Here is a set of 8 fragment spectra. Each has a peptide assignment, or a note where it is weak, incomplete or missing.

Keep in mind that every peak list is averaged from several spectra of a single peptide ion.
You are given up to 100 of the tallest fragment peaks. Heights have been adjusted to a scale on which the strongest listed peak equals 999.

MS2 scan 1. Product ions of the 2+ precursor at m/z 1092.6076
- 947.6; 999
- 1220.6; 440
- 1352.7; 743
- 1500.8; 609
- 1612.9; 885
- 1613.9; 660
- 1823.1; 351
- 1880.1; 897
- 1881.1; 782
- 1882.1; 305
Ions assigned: 1352.7 = y_13, 1612.9 = y_15, 1613.9 = y_15 iso1, 1823.1 = y_17
Interpretation: (itraq8)-GPIIFNPPQSAADVAQVR
Match confidence: 0.60

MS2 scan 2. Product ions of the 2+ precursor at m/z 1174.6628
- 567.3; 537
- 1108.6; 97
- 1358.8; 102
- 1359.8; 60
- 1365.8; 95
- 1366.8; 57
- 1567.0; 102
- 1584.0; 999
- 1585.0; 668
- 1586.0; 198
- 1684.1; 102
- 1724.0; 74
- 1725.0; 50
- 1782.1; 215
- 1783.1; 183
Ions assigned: 567.3 = b_2, 1108.6 = y_7, 1358.8 = y_9, 1359.8 = y_9 iso1, 1567.0 = y_11-NH3, 1584.0 = y_11, 1585.0 = y_11 iso1, 1724.0 = b_12, 1725.0 = b_12 iso1, 1782.1 = y_13, 1783.1 = y_13 iso1
Interpretation: (itraq8)-FDVVPQHIQNQLSSK(itraq8)
Match confidence: 0.90
Cleavages seen: 5 of 14

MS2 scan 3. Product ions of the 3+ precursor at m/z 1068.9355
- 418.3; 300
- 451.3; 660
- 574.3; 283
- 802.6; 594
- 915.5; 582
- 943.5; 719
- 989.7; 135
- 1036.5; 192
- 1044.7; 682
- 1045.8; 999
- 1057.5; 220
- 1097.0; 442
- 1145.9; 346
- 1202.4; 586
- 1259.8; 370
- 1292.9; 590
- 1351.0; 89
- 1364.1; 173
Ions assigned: 418.3 = b_1, 451.3 = y_1, 574.3 = b_3, 802.6 = b_5, 915.5 = b_6, 943.5 = y_12^2+, 1036.5 = y_14-H2O^2+, 1044.7 = b_7, 1045.8 = y_14^2+, 1097.0 = b_16^2+, 1145.9 = y_16^2+, 1202.4 = y_17^2+, 1292.9 = b_19^2+
Interpretation: (itraq8)-LGVDIIEAGFPAASK(itraq8)DDFEAVK(itraq8)
Match confidence: 0.90
Cleavages seen: 10 of 21

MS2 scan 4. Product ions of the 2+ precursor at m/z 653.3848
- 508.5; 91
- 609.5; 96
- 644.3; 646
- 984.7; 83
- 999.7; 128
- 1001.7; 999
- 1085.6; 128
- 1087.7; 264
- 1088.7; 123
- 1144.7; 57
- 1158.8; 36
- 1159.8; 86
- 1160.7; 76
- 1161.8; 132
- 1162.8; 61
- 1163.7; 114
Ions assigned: 508.5 = y_2, 609.5 = y_3, 644.3 = parent-H2O^2+
Interpretation: (itraq8)-GTSFTGK(itraq8)
Match confidence: 0.90
Cleavages seen: 2 of 6

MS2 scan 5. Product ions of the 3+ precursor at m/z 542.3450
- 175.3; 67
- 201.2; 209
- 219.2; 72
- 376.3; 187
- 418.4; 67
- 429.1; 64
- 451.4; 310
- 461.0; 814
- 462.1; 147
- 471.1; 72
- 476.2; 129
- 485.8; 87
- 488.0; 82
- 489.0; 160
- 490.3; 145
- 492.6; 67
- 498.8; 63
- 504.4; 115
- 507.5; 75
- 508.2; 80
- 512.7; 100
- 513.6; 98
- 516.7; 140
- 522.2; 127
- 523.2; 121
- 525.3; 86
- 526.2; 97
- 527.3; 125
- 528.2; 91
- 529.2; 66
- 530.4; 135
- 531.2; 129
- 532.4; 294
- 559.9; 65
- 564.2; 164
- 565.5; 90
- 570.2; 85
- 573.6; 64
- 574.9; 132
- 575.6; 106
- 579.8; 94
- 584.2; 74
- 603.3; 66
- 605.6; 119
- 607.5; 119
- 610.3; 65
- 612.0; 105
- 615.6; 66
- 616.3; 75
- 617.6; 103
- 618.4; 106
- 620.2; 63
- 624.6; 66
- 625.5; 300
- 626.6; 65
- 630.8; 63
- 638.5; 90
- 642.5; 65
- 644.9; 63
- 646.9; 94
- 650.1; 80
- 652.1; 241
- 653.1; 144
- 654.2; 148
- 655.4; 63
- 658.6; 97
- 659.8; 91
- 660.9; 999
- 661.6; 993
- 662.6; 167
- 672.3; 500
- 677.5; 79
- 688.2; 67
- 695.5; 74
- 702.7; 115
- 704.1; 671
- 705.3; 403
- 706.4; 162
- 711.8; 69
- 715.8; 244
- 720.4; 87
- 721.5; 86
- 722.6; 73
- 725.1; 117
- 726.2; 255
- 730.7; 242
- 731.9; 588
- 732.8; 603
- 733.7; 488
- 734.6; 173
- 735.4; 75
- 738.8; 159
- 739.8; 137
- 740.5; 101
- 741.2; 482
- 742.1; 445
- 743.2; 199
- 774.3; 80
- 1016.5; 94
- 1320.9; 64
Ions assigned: 175.3 = y_1, 376.3 = b_1, 461.0 = y_5^2+, 525.3 = y_6^2+, 574.9 = y_7^2+, 607.5 = y_2, 625.5 = y_8^2+, 720.4 = y_3, 726.2 = b_8^2+
Interpretation: (itraq8)-ATVESILK(itraq8)R
Match confidence: 0.90
Cleavages seen: 7 of 8

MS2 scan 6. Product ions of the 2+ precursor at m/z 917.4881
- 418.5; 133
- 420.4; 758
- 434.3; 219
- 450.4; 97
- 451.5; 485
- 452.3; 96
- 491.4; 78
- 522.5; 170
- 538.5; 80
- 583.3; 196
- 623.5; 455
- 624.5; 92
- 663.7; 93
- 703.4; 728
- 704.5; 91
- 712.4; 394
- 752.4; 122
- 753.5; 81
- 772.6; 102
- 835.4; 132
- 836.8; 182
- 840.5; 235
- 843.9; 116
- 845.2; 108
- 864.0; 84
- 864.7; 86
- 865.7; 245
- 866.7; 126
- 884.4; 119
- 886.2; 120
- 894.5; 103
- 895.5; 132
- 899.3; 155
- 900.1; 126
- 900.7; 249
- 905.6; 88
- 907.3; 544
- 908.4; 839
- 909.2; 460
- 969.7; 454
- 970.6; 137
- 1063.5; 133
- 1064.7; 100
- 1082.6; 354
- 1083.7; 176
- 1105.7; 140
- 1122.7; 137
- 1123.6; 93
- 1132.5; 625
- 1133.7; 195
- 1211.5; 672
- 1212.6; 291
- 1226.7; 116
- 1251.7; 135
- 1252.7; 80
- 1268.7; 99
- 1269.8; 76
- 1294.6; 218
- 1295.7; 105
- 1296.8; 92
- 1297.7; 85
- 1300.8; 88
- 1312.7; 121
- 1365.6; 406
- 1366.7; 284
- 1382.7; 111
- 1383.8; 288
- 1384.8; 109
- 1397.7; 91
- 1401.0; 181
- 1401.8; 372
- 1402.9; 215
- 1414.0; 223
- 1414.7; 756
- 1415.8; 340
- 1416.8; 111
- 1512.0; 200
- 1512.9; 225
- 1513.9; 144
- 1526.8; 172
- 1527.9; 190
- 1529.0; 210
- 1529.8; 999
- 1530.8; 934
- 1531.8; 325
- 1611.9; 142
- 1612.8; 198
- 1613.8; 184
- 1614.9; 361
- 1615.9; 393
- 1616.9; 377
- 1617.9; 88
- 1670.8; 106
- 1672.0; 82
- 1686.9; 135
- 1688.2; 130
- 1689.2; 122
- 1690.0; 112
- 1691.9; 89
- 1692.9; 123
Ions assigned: 420.4 = b_1, 451.5 = y_1, 522.5 = y_2, 583.3 = b_2, 623.5 = y_3, 624.5 = y_3 iso1, 712.4 = b_3, 752.4 = y_4, 840.5 = b_4, 865.7 = y_5, 866.7 = y_5 iso1, 908.4 = parent-H2O^2+, 969.7 = b_5, 970.6 = b_5 iso1, 1082.6 = b_6, 1083.7 = b_6 iso1, 1122.7 = y_7, 1123.6 = y_7 iso1, 1251.7 = y_8, 1252.7 = y_8 iso1, 1294.6 = b_8-H2O, 1312.7 = b_8, 1383.8 = b_9, 1384.8 = b_9 iso1, 1414.7 = y_9, 1415.8 = y_9 iso1
Interpretation: (itraq8)-DYEQELETAK(itraq8)
Match confidence: 0.99
Cleavages seen: 9 of 9

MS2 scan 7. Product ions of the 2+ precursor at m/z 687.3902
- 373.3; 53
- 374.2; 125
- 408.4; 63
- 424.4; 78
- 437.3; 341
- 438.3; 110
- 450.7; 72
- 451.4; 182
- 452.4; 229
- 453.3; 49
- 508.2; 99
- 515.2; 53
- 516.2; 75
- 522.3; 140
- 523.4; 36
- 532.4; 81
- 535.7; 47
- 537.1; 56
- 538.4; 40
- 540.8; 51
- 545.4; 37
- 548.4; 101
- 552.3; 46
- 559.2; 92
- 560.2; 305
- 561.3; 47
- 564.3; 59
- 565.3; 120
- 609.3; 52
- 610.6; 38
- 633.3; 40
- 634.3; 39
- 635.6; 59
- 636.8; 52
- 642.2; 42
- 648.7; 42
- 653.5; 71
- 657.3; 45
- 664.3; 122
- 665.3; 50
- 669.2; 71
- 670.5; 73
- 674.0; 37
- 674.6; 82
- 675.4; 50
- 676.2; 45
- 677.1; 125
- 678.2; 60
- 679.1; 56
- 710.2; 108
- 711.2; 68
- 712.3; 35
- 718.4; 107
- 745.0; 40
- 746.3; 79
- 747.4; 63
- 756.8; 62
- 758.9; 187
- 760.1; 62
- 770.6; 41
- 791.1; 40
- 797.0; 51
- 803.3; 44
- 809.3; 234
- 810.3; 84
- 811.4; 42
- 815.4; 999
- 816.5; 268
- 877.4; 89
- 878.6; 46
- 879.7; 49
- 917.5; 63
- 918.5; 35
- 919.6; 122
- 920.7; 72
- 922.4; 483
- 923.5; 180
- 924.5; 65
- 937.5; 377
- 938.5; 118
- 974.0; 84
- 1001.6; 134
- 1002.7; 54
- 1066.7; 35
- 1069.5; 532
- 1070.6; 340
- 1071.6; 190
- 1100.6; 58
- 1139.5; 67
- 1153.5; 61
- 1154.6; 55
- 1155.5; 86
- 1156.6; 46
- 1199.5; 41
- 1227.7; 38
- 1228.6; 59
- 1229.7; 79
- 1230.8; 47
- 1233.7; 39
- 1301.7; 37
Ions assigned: 424.4 = a_1, 437.3 = y_3, 438.3 = y_3 iso1, 452.4 = b_1, 453.3 = b_1 iso1, 552.3 = y_4, 565.3 = b_2, 609.3 = y_5, 664.3 = b_3, 665.3 = b_3 iso1, 710.2 = y_6, 809.3 = y_7, 810.3 = y_7 iso1, 919.6 = b_6-H2O, 920.7 = b_6-H2O iso1, 922.4 = y_8, 923.5 = y_8 iso1, 937.5 = b_6, 938.5 = b_6 iso1, 1199.5 = b_8
Interpretation: (itraq8)-FLVTGDVYR
Match confidence: 0.99
Cleavages seen: 7 of 8

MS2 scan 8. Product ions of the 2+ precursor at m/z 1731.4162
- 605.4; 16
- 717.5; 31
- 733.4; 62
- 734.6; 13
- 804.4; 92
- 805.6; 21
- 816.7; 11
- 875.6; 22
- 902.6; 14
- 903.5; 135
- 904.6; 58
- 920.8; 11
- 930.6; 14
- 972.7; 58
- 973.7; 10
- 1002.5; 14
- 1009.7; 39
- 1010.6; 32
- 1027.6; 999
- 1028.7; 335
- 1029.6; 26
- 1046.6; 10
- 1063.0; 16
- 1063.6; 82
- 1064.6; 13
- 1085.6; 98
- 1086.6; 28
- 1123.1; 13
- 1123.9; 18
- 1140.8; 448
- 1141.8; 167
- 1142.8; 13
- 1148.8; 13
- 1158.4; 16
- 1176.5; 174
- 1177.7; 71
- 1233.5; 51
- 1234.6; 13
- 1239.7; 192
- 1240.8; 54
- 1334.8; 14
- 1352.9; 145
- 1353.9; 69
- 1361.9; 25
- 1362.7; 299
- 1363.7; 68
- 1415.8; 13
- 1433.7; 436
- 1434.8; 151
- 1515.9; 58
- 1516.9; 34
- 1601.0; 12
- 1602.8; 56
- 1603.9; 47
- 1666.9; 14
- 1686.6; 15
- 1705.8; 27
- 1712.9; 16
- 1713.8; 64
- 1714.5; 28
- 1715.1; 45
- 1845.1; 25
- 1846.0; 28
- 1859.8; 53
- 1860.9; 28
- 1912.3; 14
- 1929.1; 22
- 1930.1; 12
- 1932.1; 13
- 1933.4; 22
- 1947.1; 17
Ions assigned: 717.5 = y_7, 733.4 = b_4, 804.4 = b_5, 805.6 = b_5 iso1, 875.6 = a_6, 903.5 = b_6, 904.6 = b_6 iso1, 1009.7 = y_10-H2O, 1027.6 = y_10, 1028.7 = y_10 iso1, 1063.6 = b_7, 1064.6 = b_7 iso1, 1140.8 = y_11, 1141.8 = y_11 iso1, 1176.5 = b_8, 1177.7 = b_8 iso1, 1233.5 = b_9, 1234.6 = b_9 iso1, 1239.7 = y_12, 1240.8 = y_12 iso1, 1352.9 = y_13, 1353.9 = y_13 iso1, 1362.7 = b_10, 1363.7 = b_10 iso1, 1415.8 = b_11-H2O, 1433.7 = b_11, 1434.8 = b_11 iso1, 1515.9 = y_14, 1516.9 = y_14 iso1, 1602.8 = y_15, 1603.9 = y_15 iso1, 1713.8 = b_14-H2O, 1845.1 = y_17, 1846.0 = y_17 iso1, 1859.8 = b_15, 1860.9 = b_15 iso1
Interpretation: (itraq8)-LADEAVC(cam)IGEAPSNQSYLVIPNVLSAAISR
Match confidence: 0.99
Cleavages seen: 16 of 29

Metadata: The sample material stems from Arabidopsis thaliana. The fragmentation method was CID. MS2 resolution: low (0.5 m/z tolerance).